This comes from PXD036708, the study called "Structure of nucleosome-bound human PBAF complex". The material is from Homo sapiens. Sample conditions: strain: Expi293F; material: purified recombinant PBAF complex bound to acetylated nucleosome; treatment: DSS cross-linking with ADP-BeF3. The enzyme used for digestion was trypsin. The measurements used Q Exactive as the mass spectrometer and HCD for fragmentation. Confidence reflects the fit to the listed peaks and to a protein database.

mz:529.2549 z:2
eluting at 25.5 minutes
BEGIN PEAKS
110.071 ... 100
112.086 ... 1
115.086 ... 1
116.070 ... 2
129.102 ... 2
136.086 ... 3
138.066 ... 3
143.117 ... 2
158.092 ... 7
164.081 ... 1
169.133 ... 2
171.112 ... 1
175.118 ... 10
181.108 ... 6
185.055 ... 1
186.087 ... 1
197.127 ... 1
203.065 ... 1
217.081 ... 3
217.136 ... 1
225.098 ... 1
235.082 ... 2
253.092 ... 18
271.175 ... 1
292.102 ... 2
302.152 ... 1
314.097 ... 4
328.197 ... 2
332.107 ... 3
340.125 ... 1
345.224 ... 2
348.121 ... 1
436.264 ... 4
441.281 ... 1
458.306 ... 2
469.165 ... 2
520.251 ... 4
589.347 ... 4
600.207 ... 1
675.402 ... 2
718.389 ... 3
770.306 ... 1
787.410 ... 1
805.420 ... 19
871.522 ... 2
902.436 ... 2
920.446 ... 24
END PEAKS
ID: HDSEMLGLR
Confidence in the match: very high
Modified residues: none
Matched intensity: 88%
Cleavages seen: 8 of 8
Protein's organism: Homo sapiens
Fragment assignments:
175.118	y1
345.224	y3
458.306	y4
589.347	y5
718.389	y6
805.420	y7
920.446	y8
253.092	b2
340.125	b3
469.165	b4
600.207	b5
770.306	b7
158.092	y1-NH3
271.175	y2-NH3
328.197	y3-NH3
441.281	y4-NH3
787.410	y7-H2O
902.436	y8-H2O
235.082	b2-H2O
225.098	a2
520.251	precursor-H2O(2+)
143.117	int. LG-CO
171.112	int. LG
185.055	int. DS-H2O
203.065	int. DS
217.081	int. SE
302.152	int. MLG
314.097	int. DSE-H2O
332.107	int. DSE
348.121	int. SEM
110.071	imm. H
112.086	imm. R-NH3